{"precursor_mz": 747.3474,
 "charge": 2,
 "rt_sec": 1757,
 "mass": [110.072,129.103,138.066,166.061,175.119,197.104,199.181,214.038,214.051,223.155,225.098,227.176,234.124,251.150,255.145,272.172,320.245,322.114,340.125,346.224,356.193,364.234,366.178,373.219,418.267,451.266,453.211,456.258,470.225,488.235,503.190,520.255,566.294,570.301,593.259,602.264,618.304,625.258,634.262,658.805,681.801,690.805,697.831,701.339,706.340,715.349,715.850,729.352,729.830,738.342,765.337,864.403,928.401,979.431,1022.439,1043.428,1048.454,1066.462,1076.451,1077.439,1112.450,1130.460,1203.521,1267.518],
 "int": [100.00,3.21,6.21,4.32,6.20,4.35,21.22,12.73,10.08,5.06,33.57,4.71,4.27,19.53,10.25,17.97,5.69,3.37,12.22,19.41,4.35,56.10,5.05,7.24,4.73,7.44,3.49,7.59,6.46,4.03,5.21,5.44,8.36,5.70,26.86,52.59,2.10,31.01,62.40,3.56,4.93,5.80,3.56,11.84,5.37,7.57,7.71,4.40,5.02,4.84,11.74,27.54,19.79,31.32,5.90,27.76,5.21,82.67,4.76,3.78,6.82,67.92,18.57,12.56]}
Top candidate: LLHSDYM[Oxidation]NMTPR
Assignment confidence: 50%
Alternatives: LLHSDYMNM[Oxidation]TPR, 45%
Protein match: T-cell-specific surface glycoprotein CD28 (CD28, P10747)
Protein's organism: Homo sapiens
Observed mass: 1492.680 Da
Ions assigned (top candidate): 175.119: y1 | 272.172: y2 | 373.219: y3 | 618.304: y5 | 765.337: y6 | 928.401: y7 | 1043.428: y8 | 1130.460: y9 | 1267.518: y10 | 634.262: y10++ | 690.805: y11++ | 227.176: b2 | 364.234: b3 | 451.266: b4 | 566.294: b5 | 729.352: b6 | 255.145: y2-NH3 | 356.193: y3-NH3 | 701.339: y6-CH4SO | 864.403: y7-CH4SO | 979.431: y8-CH4SO | 1066.462: y9-CH4SO | 1112.450: y9-H2O | 1203.521: y10-CH4SO | 602.264: y10-CH4SO++ | 625.258: y10-H2O++ | 658.805: y11-CH4SO++ | 681.801: y11-H2O++ | 346.224: b3-H2O | 199.181: a2 | 715.349: p-CH4SO++ | 738.342: p-H2O++ | 197.104: internal HS-CO | 223.155: internal LH-CO | 225.098: internal HS | 251.150: internal LH | 322.114: internal HSD-H2O | 340.125: internal HSD | 453.211: internal LHSD | 503.190: internal HSDY | 110.072: immonium H | 715.850: p-CH4SO++ M+1

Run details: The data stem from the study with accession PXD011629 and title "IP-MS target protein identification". Monoclonal antibodies were used to immunoprecipitate their target proteins from cell culture extracts, maize or zebrafish tissue lysates. The specific bands, identified by comparison with a negative antibody control on SDS-PAGE and Western blot, were excised and analysed by LC-MS/MS to identify the antigen. The sample: material: SDS-PAGE gel band of immunoprecipitate; treatment: immunoprecipitation with monoclonal antibody; extract: antibody pull-down, in-gel digest. Proteins were proteolysed with trypsin. The fragmentation method was HCD.